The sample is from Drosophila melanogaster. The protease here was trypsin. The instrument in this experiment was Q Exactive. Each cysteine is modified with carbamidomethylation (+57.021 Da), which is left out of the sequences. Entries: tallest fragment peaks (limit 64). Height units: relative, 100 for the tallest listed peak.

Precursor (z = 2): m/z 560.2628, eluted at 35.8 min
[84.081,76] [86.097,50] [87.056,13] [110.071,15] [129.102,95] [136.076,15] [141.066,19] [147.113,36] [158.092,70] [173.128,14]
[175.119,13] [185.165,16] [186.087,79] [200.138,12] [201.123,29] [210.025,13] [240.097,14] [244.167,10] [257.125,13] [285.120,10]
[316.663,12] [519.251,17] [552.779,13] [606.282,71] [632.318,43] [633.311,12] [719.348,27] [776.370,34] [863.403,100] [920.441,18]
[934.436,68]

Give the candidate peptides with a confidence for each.
NAASGSPCISR
Match confidence: secure, 99%

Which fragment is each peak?
immonium L/I (86.10), a1 (87.06), a2 (158.09), internal IS-CO (173.13), y1 (175.12), b2 (186.09), internal IS (201.12), b3-NH3 (240.10), b3 (257.13), y5^2+ (316.66), y5 (632.32), y6 (719.35), y7 (776.37), y8 (863.40), y9 (934.44)

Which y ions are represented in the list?
y1, y5, y6, y7, y8 and y9.

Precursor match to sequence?
Calculation gives m/z 560.2642, hence an error of -2.5 ppm.